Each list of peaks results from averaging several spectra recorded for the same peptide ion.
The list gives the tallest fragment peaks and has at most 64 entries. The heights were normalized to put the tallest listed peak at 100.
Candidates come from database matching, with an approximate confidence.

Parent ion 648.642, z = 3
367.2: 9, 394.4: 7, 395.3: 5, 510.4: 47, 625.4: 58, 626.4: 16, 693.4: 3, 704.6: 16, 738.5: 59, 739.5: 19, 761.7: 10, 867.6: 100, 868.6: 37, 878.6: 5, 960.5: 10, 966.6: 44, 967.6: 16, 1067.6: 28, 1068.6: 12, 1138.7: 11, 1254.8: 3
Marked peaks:
mz,ion
510.4,y4
625.4,y5 +D
738.5,y6 +L
867.6,y7 +E
966.6,y8 +V
1067.6,y9 +T
1138.7,y10 +A
704.6,y13²⁺ +GPD
761.7,y14²⁺ +N
878.6,y16²⁺ +SM[+15.9949]
394.4,y3-NH3
960.5,b10-H2O
626.4,y5+i
739.5,y6+i
868.6,y7+i
967.6,y8+i
1068.6,y9+i
Candidate sequences:
* TSSM[+15.9949]NGPDATVELDVHVR (confidence 0.99)
Mods: oxidation on M4
Calculated monoisotopic mass: 1942.9055 Da
Explained intensity: 96%
Order taken from the database: T1-S2, S3-M4, G6-D8, V15-R18

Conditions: In terms of species, the sample is from Zea mays. How were the ions fragmented? By HCD. Fragment masses are of low resolution, good to about 0.5 m/z.